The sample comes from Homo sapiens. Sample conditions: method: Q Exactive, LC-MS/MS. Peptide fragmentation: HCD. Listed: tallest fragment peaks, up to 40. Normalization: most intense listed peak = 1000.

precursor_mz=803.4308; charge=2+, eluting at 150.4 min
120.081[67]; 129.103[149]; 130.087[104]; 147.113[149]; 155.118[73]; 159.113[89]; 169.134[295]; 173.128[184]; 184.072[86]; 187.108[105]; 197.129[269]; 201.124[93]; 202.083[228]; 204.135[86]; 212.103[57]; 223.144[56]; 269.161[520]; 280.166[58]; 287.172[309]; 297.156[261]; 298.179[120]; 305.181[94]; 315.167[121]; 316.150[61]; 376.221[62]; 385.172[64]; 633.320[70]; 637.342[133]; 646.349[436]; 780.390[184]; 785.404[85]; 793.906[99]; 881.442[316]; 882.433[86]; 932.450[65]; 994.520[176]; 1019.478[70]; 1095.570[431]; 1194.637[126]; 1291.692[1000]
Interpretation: GGSIPVTLTFQEATGK
Match probability: 99%
Alternative assignments: none
Modified residues: none; Molecular formula: C71H116N18O24; Calculated mass: 1604.8410 Da; Bond coverage: 12 of 15; From protein: Cytosolic non-specific dipeptidase (CNDP2, Q96KP4); Protein positions: 415-430; Neutral mass: 1604.847 Da; Residues whose order the peaks leave open: G1-S3, Q11-E12
Assigned peaks:
immonium F: 120.08
y1-H2O+: 129.10
y1-NH3+: 130.09
y1+: 147.11
int. PV-CO: 169.13
int. SI-CO: 173.13
b3-H2O+: 184.07
y2-NH3+: 187.11
int. PV: 197.13
int. SI: 201.12
b3+: 202.08
y2+: 204.14
int. SIP-H2O: 280.17
y3-H2O+: 287.17
b4-H2O+: 297.16
int. SIP: 298.18
y3+: 305.18
b4+: 315.17
y4+: 376.22
y6+: 633.32
y12-H2O++: 637.34
y12++: 646.35
y7+: 780.39
y8+: 881.44
y9+: 994.52
y10+: 1095.57
y11+: 1194.64
y12+: 1291.69